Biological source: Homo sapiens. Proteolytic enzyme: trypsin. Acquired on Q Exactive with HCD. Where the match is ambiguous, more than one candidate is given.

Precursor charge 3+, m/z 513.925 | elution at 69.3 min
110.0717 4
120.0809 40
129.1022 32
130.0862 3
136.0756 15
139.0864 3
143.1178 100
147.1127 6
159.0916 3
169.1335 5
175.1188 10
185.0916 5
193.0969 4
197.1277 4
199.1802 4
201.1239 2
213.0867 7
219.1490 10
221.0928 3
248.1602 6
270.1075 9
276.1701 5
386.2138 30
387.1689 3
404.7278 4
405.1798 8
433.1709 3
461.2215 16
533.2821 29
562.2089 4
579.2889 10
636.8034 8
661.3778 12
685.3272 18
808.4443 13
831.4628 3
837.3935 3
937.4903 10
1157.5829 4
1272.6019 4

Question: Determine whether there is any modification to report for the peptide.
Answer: Yes. Modification list: carbamidomethylation on the N-terminus.

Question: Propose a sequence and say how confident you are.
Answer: (cam)-LPDGYEFKFPNR
P(correct): 0.85
Could also be: n/a

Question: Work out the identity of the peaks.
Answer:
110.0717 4 unassigned
120.0809 40 immonium F
129.1022 32 unassigned
130.0862 3 unassigned
136.0756 15 immonium Y
139.0864 3 unassigned
143.1178 100 a1
147.1127 6 unassigned
159.0916 3 unassigned
169.1335 5 unassigned
175.1188 10 y1
185.0916 5 internal-PD-28
193.0969 4 internal-GY-28
197.1277 4 unassigned
199.1802 4 unassigned
201.1239 2 unassigned
213.0867 7 internal-PD
219.1490 10 unassigned
221.0928 3 internal-GY
248.1602 6 unassigned
270.1075 9 internal-PDG
276.1701 5 internal-FK
386.2138 30 y3
387.1689 3 unassigned
404.7278 4 y6^2+
405.1798 8 unassigned
433.1709 3 internal-PDGY
461.2215 16 unassigned
533.2821 29 y4
562.2089 4 unassigned
579.2889 10 y9^2+
636.8034 8 y10^2+
661.3778 12 y5
685.3272 18 y11^2+
808.4443 13 y6
831.4628 3 unassigned
837.3935 3 unassigned
937.4903 10 y7
1157.5829 4 y9
1272.6019 4 y10

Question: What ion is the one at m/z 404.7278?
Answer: m/z 404.7278 represents y6^2+, namely the last 6 residues (FKFPNR), charge 2+.

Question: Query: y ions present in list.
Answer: y1, y3, y4, y5, y6, y7, y9, y10 and y11.

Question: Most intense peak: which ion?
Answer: Peak m/z 143.1178 -> a1: the first residue (L), charge 1+, minus CO.